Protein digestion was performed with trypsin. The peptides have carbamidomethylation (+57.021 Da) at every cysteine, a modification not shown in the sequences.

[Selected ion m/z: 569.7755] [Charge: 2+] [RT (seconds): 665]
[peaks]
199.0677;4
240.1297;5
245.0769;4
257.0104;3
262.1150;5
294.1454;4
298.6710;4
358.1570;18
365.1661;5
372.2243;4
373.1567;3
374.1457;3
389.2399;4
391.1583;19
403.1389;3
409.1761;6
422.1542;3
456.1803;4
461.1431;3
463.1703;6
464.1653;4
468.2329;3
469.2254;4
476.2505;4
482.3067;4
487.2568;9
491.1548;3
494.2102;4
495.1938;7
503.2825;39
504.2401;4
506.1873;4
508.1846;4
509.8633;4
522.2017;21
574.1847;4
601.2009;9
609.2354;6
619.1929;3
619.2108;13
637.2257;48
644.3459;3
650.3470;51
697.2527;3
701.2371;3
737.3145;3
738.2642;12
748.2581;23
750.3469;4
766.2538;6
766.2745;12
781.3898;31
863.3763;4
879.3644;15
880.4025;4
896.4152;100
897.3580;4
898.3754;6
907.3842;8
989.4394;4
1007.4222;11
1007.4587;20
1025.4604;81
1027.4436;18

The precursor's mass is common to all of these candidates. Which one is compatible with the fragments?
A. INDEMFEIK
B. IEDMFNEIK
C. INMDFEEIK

B, sequence IEDMFNEIK. Matched b and y ions by option: 3 for A, 8 for B and 3 for C.

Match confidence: 0.99
Fragment ions: 896.4152 is y7, 1025.4604 is y8, 650.3470 is y5, 503.2825 is y4, 781.3898 is y6, 522.2017 is internal-MFNE, 1007.4587 is y8-H2O, 391.1583 is internal-FNE, 358.1570 is b3, 879.3644 is b7, 508.1846 is internal-DMFN, 389.2399 is y3, 245.0769 is internal-ED